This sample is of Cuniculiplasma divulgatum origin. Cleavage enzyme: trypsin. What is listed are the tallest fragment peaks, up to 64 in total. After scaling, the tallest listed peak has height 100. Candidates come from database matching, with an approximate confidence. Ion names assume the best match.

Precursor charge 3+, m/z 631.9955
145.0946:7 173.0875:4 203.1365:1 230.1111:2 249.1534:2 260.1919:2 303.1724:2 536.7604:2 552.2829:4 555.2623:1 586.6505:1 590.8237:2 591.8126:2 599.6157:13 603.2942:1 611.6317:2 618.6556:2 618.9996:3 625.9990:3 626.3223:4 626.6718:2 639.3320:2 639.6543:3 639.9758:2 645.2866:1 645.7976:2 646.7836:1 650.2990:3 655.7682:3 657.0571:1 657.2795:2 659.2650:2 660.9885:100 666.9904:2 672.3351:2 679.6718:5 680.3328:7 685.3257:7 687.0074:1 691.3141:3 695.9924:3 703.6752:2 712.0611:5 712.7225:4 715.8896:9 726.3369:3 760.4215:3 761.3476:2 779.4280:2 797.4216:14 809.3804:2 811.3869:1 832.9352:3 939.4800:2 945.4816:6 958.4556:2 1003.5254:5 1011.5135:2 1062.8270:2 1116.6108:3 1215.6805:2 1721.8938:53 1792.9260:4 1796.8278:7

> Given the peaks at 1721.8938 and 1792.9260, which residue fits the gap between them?
Taking the difference yields 71.0322, in agreement with alanine (A), residue mass 71.0371.

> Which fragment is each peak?
1721.89 y16; 797.42 y14++; 715.89 y13++; 1003.53 y9; 1792.93 y17; 626.32 prec-NH3+++; 1116.61 y10; 832.94 y15++; 626.00 prec-H2O+++; 1215.68 y11; 809.38 b16-NH3++; 761.35 b8-NH3; 779.43 y7

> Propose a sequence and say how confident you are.
TAGAYSQVISHGEFVSIK (confidence 0.99)

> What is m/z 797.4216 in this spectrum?
The m/z 797.4216 peak is y14++, meaning the last 14 residues (YSQVISHGEFVSIK), charge 2+.

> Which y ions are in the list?
y7, y9, y10, y11, y13, y14, y15, y16 and y17.

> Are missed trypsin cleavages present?
None present.

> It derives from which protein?
50S ribosomal protein L2 (CPM_1567, A0A1N5W034), residues 117 to 134.